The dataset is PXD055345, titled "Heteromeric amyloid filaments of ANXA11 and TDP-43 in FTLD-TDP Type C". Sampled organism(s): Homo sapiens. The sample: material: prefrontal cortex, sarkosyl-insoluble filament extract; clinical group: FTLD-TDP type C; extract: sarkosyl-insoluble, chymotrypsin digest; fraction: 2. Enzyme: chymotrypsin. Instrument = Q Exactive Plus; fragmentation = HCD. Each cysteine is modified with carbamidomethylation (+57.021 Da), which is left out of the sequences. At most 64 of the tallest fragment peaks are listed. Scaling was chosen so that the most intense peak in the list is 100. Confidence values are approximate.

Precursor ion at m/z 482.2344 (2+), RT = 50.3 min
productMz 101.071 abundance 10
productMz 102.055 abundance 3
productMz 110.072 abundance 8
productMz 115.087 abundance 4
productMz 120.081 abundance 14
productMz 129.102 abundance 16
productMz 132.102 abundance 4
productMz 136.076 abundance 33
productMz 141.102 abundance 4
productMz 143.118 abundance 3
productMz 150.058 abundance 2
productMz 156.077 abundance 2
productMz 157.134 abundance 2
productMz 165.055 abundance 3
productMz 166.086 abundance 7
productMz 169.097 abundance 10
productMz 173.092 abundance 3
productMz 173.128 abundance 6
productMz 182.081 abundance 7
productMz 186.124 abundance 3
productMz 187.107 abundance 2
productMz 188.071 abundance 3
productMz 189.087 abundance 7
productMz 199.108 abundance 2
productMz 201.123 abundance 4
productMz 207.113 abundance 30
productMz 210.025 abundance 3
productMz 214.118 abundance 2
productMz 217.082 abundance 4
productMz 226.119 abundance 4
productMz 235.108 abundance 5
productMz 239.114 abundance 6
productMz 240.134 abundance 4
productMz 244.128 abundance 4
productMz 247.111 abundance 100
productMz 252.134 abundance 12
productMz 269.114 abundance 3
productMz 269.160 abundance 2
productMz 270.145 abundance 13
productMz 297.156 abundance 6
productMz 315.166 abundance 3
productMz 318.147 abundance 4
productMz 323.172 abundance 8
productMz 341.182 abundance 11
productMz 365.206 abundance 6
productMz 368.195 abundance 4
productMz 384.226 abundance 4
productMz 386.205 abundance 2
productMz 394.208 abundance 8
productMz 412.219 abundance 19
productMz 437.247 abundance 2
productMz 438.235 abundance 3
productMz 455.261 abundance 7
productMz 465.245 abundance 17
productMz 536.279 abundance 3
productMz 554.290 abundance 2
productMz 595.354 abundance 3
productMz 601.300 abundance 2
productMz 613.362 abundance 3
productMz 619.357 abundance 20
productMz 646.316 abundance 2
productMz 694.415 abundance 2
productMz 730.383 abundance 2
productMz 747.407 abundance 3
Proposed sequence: AYPATAAAPM (possible)
Observed mass: 962.454 Da
Explained peaks: 136.076 [imm Y], 150.058 [y(1)], 207.113 [a(2)], 214.118 [int(AAA)], 226.119 [int(ATA-H2O)], 235.108 [b(2)], 240.134 [int(AAP)], 244.128 [int(ATA)], 247.111 [y(2)], 252.134 [int(PAT-H2O)], 270.145 [int(PAT)], 315.166 [int(ATAA)], 318.147 [y(3)], 341.182 [int(PATA)], 412.219 [int(PATAA)], 646.316 [b(7)]